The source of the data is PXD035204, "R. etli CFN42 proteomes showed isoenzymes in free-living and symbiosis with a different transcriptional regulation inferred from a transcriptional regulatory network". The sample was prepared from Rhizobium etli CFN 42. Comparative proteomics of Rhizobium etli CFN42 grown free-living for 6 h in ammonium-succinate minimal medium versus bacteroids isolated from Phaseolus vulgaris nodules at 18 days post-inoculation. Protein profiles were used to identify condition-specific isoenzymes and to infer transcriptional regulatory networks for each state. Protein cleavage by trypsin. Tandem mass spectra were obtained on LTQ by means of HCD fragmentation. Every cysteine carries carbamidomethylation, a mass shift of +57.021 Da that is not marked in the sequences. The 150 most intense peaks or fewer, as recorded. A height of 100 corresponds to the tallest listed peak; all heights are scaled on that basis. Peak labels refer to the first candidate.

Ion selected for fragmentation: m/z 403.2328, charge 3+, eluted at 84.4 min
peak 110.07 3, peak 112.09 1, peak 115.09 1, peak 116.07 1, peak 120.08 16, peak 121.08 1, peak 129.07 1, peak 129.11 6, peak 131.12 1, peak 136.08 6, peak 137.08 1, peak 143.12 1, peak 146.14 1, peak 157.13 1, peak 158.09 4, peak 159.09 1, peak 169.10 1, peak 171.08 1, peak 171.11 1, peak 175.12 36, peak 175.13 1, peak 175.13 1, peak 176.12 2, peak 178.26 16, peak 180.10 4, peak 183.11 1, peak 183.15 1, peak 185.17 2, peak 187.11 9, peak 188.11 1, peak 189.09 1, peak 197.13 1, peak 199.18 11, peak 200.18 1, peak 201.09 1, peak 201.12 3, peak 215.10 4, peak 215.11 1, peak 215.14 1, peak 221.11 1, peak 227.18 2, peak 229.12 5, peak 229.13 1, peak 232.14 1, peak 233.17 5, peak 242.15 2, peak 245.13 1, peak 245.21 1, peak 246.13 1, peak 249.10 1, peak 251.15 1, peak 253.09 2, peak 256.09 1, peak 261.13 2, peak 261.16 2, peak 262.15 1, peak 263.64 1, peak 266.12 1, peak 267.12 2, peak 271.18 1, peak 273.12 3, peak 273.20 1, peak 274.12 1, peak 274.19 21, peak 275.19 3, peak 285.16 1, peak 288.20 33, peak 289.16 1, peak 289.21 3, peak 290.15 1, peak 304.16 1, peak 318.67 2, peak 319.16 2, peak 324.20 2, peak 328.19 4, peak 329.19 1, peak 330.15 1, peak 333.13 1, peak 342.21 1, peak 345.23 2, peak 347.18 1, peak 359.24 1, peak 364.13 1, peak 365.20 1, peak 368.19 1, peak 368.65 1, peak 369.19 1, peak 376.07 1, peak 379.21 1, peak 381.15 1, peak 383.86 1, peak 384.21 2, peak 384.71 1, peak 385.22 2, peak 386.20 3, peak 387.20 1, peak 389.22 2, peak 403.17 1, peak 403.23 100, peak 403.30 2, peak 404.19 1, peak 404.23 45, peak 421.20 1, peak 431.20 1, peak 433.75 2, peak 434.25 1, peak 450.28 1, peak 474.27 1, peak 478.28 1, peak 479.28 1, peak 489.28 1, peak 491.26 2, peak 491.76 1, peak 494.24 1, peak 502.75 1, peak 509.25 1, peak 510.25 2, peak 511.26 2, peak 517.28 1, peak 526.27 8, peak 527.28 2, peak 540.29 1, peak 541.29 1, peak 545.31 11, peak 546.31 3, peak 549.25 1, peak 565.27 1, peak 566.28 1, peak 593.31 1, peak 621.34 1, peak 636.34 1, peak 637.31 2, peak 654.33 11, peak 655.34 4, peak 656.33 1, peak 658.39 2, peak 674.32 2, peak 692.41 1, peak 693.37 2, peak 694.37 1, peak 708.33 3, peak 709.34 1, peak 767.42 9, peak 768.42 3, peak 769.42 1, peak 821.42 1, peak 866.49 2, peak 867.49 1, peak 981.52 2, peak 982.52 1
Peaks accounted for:
175.12  y1 +R
274.19  y2 +V
389.22  y3 +D
526.27  y4 +H
263.64  y4 2+
654.33  y5 +Q
767.42  y6 +I
384.21  y6 2+
866.49  y7 +V
433.75  y7 2+
981.52  y8 +D
491.26  y8 2+
227.18  b2 +LL
342.21  b3 +D
158.09  y1-NH3
509.25  y4-NH3
637.31  y5-NH3
318.67  y5-H2O 2+
319.16  y5-NH3 2+
199.18  a2
403.23  precursor 3+
328.19  internal LDV
379.21  internal IQH
381.15  internal QHD
478.28  internal VIQH
494.24  internal IQHD
110.07  H immonium
112.09  R-NH3 immonium
176.12  y1 M+1
200.18  a2 M+1
275.19  y2 M+1
329.19  internal LDV M+1
384.71  y6 2+ M+1
434.25  y7 2+ M+1
479.28  internal VIQH M+1
491.76  y8 2+ M+1
527.28  y4 M+1
655.34  y5 M+1
768.42  y6 M+1
769.42  y6 M+2
867.49  y7 M+1
982.52  y8 M+1
Peptide: LLDVIQHDVR (firm, 99%)
Source protein: histidine kinase (chvG, Q2KE68)
Taxon: Rhizobium etli